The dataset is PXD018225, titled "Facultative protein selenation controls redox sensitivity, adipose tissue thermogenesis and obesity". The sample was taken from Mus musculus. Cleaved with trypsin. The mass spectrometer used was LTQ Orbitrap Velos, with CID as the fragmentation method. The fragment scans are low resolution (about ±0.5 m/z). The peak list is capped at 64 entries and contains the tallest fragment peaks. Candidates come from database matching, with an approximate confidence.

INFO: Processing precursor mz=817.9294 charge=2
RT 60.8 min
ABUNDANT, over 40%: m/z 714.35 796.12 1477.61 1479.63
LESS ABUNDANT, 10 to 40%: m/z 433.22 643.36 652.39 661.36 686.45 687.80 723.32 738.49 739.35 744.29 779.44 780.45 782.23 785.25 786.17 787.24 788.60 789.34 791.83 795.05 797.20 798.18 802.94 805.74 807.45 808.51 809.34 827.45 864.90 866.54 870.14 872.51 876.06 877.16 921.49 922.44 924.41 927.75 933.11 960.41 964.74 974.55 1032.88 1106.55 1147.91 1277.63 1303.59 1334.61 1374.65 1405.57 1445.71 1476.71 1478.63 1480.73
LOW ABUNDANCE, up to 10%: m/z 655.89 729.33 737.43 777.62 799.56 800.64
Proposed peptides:
1) [+229.1629]-AC[+125.0477]GQIFC[+125.0477]GK[+229.1629] - 99%
Molecular formula: C67[13C]8H117N15[15N]2O19S2 | Calculated monoisotopic mass: 1633.8362 Da | Mass error: +4.9 ppm | Matched intensity: 21% | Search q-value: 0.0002 | Organism: Mus musculus | Observed mass: 1633.844 Da | Residues the ladder does not order: G3-Q4, G8-K9
What each peak is: y(2) 433.22, y(3)-H2O 643.36, y(3) 661.36, b(4) 714.35, y(4) 808.51, b(5) 827.45, y(5) 921.49, y(5) 13C 922.44, b(6) 974.55, y(7) 1106.55, y(8) 1334.61